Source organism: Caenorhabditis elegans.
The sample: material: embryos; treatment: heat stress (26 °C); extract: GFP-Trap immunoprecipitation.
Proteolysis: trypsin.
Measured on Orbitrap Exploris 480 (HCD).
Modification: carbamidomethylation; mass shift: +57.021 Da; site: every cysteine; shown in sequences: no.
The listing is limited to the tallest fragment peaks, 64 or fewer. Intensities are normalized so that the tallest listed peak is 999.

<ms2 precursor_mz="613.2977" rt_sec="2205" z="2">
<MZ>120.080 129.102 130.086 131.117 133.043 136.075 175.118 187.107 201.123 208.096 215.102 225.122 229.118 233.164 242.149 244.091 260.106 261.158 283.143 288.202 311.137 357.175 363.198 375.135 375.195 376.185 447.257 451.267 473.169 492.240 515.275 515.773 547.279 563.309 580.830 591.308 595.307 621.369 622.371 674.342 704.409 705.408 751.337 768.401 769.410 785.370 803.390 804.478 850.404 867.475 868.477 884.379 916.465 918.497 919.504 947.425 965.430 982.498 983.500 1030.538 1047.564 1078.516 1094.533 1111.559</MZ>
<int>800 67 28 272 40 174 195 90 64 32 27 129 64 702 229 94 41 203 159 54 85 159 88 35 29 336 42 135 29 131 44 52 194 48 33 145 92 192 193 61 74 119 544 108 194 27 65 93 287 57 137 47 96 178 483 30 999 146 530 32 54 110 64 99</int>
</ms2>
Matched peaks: 175.118 is y1, 363.198 is y3, 492.240 is y4, 591.308 is y5, 751.337 is y6, 850.404 is y7, 965.430 is y8, 1078.516 is y9, 261.158 is b2, 376.185 is b3, 947.425 is y8-H2O, 233.164 is a2, 187.107 is internal DV-CO, 201.123 is internal LD-CO, 215.102 is internal DV, 229.118 is internal LD, 260.106 is internal VC, 120.080 is imm(F), 133.043 is imm(C(cam))
Peptide: FLDVCVESTR (confidence 99%)
Modified residues: only the fixed ones | Molecular formula: C52H84N14O18S | Mass error: -0.0 ppm | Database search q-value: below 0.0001 | Protein: Helicase ATP-binding domain-containing protein (drh-3, Q93413) | Measured neutral mass: 1224.581 Da | Residues the ladder does not order: S8-T9